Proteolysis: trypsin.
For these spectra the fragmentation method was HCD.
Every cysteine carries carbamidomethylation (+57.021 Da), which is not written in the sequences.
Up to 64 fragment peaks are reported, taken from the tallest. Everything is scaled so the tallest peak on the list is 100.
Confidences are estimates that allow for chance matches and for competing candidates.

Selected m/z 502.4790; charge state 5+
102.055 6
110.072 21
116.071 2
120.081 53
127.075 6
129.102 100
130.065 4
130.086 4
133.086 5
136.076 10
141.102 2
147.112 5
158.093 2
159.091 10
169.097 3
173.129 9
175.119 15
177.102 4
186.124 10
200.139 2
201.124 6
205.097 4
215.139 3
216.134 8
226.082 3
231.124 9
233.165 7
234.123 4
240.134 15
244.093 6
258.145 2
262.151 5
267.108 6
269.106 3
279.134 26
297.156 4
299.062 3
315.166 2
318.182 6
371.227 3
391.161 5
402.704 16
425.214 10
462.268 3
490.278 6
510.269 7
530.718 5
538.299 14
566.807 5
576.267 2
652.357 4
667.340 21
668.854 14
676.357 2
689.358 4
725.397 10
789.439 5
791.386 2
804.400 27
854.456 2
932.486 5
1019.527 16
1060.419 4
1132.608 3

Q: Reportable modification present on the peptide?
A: No reportable modification.

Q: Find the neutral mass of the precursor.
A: It is 2507.359 Da, since (m/z − 1.00728) × 5 gives that value.

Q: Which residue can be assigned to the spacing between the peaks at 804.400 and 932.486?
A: A residue mass of 128.095, that of lysine (K), matches the observed gap of 128.086.

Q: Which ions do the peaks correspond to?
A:
175.119 y(1)
262.151 y(2)
425.214 y(3)
538.299 y(4)
667.340 y(5)
804.400 y(6)
402.704 y(6)^2+
932.486 y(7)
1019.527 y(8)
510.269 y(8)^2+
1132.608 y(9)
566.807 y(9)^2+
668.854 y(11)^2+
725.397 y(12)^2+
789.439 y(13)^2+
689.358 b(6)
158.093 y(1)-NH3
141.102 b(3)-H2O^2+
173.129 IS-CO internal
177.102 GF-CO internal
186.124 GK internal
201.124 IS internal
205.097 GF internal
216.134 SK internal
226.082 EN-H2O internal
240.134 KE-H2O internal
244.093 EN internal
258.145 KE internal
267.108 HE internal
297.156 GKE-H2O internal
315.166 GKE internal
318.182 LGF internal
371.227 IEK internal
391.161 ENF internal
102.055 imm(E)
110.072 imm(H)
120.081 imm(F)
136.076 imm(Y)

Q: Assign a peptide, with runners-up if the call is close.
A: IGKENFIEKLGFISKHELYSR, 0.99

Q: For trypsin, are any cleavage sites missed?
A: 3 left uncut: after K3, K9 and K15.